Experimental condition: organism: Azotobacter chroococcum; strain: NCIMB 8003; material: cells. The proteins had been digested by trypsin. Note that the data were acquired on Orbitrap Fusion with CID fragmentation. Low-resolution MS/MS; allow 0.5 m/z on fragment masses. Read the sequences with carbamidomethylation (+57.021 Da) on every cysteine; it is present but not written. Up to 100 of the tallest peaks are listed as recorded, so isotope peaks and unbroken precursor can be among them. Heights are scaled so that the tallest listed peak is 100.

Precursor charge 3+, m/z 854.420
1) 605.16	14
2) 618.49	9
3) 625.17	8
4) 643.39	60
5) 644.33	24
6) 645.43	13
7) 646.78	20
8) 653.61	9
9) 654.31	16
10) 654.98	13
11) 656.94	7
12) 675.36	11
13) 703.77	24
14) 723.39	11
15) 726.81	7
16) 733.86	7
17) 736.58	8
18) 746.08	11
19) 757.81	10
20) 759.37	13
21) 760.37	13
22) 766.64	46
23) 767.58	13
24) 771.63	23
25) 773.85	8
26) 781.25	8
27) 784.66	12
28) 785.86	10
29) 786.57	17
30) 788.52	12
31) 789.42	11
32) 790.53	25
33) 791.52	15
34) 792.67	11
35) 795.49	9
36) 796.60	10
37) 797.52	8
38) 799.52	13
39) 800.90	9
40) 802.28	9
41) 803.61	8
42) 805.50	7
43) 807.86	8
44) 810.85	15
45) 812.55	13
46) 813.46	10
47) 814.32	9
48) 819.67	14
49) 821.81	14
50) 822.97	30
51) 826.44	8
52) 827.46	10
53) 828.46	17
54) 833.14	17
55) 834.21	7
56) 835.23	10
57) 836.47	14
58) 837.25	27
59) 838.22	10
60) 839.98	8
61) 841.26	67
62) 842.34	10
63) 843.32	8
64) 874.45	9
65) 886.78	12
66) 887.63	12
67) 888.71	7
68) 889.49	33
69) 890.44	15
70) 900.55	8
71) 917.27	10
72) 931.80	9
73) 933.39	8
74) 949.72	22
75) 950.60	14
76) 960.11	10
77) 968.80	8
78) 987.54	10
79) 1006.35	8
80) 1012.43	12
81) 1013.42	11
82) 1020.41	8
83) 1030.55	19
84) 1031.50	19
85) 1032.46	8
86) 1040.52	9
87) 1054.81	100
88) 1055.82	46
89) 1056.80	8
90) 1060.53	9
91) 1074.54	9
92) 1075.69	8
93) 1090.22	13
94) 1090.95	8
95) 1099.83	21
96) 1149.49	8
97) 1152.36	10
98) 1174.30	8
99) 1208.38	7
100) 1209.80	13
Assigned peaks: 643.39 is y(6), 644.33 is y(6) 13C, 653.61 is y(12) 2+, 766.64 is y(14) 2+, 771.63 is b(15) 2+, 788.52 is b(8), 790.53 is y(7), 791.52 is y(7) 13C, 822.97 is y(15) 2+, 889.49 is y(8), 890.44 is y(8) 13C, 960.11 is b(18) 2+, 1020.41 is y(9), 1030.55 is b(10), 1149.49 is y(10), 1208.38 is b(23) 2+
Peptide call: TTDVTGNVELPEGVEMVM[+15.9949]PGDNIK, fairly confident, 90%
PTMs: oxidation on M18 | Theoretical neutral mass: 2560.2037 Da | Share of listed intensity explained: 24% | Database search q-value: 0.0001 | Observed mass: 2560.238 Da | Order taken from the database: T1-V8, P11-E12, G13-V14, P19-I23